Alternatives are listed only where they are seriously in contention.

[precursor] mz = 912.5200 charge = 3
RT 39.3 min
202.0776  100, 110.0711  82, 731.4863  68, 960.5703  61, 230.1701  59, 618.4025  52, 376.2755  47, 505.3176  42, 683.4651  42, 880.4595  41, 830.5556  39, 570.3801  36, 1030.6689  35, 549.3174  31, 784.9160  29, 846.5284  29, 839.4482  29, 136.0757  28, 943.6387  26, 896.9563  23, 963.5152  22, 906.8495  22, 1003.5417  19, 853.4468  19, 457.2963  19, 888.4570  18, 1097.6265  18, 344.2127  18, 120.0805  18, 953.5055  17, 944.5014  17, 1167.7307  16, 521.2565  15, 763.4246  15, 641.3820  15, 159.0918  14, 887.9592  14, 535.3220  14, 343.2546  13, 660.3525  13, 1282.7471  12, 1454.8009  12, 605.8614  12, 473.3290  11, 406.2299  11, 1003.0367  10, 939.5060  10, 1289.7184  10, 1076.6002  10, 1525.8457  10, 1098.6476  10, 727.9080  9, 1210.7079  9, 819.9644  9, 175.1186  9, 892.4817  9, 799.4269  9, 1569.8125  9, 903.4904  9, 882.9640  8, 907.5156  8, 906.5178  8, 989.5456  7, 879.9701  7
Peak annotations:
ion	m/z
imm(H)	110.0711
imm(Y)	136.0757
tag ion	230.1701
b1	344.2127
y1	376.2755
b2	457.2963
y2	505.3176
b7++	549.3174
b3	570.3801
b8++	605.8614
y3	618.4025
b9++	641.3820
b4	683.4651
y11++	727.9080
y4	731.4863
y12++	763.4246
b12++	784.9160
y13++	819.9644
y5	830.5556
b5	846.5284
b13++	853.4468
b14-H2O++	887.9592
b14-NH3++	888.4570
b14++	896.9563
parent-H2O+++	906.5178
parent-NH3+++	906.8495
y6	943.6387
b15-H2O++	944.5014
b15++	953.5055
b6	960.5703
b16++	1003.0367
b16++ isotope	1003.5417
y7	1030.6689
b7	1097.6265
y8	1167.7307
b8	1210.7079
y9	1282.7471
y11	1454.8009
y12	1525.8457
ID: (tmt)-NILLYNHLAGDDHSLVLLEK(tmt), 0.99
PTMs: a TMT 6/10/11-plex tag on the N-terminus and a TMT 6/10/11-plex tag on K20 | Elemental formula: C119[13C]8H205N29[15N]2O35 | Calculated monoisotopic mass: 2734.5423 Da | Intensity explained: 72% | Cleavages seen: 18 of 19 | Neutral mass: 2734.538 Da | Order taken from the database: G10-D11

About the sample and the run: Taxon: Chryseobacterium sp. P567. Experimental condition: strain: WX1; material: cells; time: 24 h; medium: doxycycline degradation medium. Protease: trypsin. These are HCD spectra acquired on Orbitrap Exploris 480.